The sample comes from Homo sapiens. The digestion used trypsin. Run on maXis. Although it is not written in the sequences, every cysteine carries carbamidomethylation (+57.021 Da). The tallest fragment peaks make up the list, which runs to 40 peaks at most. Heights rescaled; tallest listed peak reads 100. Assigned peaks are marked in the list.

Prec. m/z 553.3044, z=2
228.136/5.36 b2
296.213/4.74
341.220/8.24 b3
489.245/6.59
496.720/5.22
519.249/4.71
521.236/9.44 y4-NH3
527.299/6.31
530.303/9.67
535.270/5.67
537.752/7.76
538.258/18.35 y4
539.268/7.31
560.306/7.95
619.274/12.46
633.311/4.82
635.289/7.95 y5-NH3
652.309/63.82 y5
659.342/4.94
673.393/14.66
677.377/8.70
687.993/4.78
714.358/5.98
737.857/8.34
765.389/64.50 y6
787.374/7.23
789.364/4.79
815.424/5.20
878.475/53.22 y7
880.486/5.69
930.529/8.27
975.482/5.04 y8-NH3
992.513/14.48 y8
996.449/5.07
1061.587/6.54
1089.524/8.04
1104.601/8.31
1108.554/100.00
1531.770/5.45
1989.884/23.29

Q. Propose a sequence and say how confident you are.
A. LNILNNNYK - almost certain, 99%